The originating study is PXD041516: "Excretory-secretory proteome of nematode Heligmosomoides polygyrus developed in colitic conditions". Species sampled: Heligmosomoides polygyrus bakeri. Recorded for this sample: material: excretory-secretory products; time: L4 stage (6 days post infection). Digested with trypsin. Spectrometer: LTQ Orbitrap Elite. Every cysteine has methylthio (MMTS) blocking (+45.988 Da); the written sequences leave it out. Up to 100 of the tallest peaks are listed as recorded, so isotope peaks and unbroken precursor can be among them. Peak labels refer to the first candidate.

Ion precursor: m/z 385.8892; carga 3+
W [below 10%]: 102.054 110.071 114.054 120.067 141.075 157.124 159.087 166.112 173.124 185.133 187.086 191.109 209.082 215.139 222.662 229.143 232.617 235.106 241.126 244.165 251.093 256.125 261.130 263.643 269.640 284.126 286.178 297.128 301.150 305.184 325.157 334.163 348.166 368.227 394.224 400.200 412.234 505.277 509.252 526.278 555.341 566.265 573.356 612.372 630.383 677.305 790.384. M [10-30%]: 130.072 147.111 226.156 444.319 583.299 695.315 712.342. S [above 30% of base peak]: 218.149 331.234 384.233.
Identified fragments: y1 147.111; y2 218.149; y3 331.234; y4 444.319; y4^2+ 222.662; y5 573.356; y6 630.383; b2 226.156; b3 412.234; b4 526.278; b4^2+ 263.643; b5 583.299; b6 712.342; b9^2+ 505.277; y6-H2O 612.372; b3-H2O 394.224; b4-NH3 509.252; b6-NH3 695.315; imm(E) 102.054
Proposed peptides:
- KPWNGELLAK [99%]
Modified residues: none
Molecular formula: C54H86N14O14
Calculated mass: 1154.6448 Da
Precursor error: +0.8 ppm
Explained intensity: 46%
Backbone bonds with an ion: 8 of 9
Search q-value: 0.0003
From protein: Carboxylic ester hydrolase (ACE-1, F6LW93)
Observed mass: 1154.646 Da
Residues the ladder does not order: K1-P2